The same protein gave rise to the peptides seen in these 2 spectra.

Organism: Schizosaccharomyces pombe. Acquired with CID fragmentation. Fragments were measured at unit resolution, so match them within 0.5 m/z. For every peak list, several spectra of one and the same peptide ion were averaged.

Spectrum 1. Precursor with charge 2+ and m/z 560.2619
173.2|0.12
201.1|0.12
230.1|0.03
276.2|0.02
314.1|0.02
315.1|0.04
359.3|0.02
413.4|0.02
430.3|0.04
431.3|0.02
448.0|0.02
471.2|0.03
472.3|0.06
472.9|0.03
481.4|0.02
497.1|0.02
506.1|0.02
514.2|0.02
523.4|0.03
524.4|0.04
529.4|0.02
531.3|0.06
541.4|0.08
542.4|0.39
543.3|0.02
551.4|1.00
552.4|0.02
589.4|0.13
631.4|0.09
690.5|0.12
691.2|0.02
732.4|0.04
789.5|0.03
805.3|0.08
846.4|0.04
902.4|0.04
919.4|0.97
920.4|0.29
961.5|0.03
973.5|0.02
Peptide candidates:
* TVNDTPSEEK: 0.99
Peaks accounted for: {"276.2": "y2", "589.4": "y5", "690.5": "y6", "805.3": "y7", "919.4": "y8", "201.1": "b2", "315.1": "b3", "430.3": "b4", "531.3": "b5", "973.5": "b9", "902.4": "y8-NH3", "514.2": "b5-NH3", "173.2": "a2", "551.4": "prec-H2O(2+)", "920.4": "y8 M+1"}

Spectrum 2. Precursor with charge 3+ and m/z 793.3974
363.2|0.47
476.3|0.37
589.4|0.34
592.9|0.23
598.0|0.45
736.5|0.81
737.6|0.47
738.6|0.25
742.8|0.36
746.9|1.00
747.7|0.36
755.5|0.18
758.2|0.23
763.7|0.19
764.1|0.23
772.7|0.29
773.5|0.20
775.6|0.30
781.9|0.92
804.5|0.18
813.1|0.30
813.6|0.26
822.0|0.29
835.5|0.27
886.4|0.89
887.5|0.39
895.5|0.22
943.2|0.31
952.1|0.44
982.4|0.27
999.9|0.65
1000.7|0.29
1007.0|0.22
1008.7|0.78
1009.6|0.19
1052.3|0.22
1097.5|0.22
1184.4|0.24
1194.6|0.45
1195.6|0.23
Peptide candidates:
* TSIDHFNAPNSPDFVFLLSTR: 0.99
Peaks accounted for: {"363.2": "y3", "476.3": "y4", "589.4": "y5", "736.5": "y6", "835.5": "y7", "1194.6": "y10", "598.0": "y10(2+)", "746.9": "y13(2+)", "886.4": "b8", "1184.4": "b11", "592.9": "b11(2+)", "772.7": "b14(2+)", "822.0": "b15(2+)", "895.5": "b16(2+)", "952.1": "b17(2+)", "1008.7": "b18(2+)", "1052.3": "b19(2+)", "813.1": "b15-H2O(2+)", "1097.5": "b10 or y9", "737.6": "y6 M+1", "887.5": "b8 M+1", "1195.6": "y10 M+1"}

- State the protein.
  Chromodomain helicase hrp3 (hrp3, O14139).

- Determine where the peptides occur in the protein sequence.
  TSIDHFNAPNSPDFVFLLSTR (747-767), TVNDTPSEEK (1346-1355).

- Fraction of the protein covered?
  Covered residues: 31/1388 (2%).